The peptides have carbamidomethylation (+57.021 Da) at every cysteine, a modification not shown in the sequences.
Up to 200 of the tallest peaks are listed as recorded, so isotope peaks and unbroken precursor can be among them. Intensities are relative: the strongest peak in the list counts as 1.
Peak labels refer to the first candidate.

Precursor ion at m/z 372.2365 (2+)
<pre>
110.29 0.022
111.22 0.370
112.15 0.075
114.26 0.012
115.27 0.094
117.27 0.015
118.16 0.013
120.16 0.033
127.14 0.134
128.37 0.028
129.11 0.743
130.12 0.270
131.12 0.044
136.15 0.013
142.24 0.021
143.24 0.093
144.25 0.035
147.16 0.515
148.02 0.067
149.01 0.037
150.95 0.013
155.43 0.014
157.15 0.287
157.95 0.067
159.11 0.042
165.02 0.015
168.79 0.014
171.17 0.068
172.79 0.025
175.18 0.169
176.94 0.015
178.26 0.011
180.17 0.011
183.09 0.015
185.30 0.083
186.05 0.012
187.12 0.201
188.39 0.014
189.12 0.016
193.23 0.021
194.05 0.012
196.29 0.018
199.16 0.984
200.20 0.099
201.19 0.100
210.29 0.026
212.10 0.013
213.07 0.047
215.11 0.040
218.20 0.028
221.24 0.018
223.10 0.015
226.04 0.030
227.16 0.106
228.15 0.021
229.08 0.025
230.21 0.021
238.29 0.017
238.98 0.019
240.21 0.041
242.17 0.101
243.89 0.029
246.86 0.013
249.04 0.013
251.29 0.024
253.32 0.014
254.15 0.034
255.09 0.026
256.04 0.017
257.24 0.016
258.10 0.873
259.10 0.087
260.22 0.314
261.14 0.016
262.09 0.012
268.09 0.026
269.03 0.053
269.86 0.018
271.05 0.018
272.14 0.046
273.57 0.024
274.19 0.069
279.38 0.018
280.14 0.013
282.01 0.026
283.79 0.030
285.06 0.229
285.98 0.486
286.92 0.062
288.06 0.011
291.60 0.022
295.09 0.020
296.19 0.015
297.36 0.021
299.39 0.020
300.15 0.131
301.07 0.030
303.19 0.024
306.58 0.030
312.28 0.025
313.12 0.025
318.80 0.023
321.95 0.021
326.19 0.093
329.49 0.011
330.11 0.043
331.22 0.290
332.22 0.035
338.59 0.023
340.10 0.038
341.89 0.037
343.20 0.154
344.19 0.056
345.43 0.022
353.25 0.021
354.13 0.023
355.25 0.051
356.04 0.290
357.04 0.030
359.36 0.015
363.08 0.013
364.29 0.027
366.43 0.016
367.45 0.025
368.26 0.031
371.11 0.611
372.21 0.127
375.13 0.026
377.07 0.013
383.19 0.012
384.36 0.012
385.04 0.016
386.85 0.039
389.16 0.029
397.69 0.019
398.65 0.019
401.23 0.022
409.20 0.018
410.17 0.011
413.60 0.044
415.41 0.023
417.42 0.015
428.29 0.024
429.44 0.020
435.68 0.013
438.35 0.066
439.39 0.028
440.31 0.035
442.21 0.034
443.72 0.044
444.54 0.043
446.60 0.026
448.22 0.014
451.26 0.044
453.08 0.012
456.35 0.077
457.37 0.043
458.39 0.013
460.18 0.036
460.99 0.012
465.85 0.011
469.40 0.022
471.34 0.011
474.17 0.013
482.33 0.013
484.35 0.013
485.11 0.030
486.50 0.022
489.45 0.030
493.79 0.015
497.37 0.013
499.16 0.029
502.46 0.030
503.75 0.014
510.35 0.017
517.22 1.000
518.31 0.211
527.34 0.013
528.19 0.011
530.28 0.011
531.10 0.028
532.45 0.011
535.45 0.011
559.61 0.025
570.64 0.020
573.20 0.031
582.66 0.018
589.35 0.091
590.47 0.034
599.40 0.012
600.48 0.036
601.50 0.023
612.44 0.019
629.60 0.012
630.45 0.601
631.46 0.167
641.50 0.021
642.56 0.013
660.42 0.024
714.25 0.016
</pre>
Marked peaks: y1 (147.16), y2 (260.22), y3 (331.22), y5 (517.22), y6 (630.45), b2 (227.16), y1-H2O (129.11), y2-H2O (242.17), a2 (199.16), y5 iso1 (518.31), y6 iso1 (631.46)
Proposed sequence: ILGEAIK
P(correct): 0.95
Could also be: none
Formula: C34H62N8O10
Theoretical neutral mass: 742.4589 Da
Precursor error: -0.6 ppm
Matched intensity: 35%
Bonds covered: 5 of 6
Precursor neutral mass: 742.458 Da

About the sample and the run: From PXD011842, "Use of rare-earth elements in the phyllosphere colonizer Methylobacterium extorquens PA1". Organism: Methylorubrum extorquens PA1. Sample details: strain: PA1; material: bacterial cells. Enzyme used for proteolysis: trypsin. MS instrument: Orbitrap Fusion | fragmentation: HCD. Fragment tolerance: 0.5 m/z.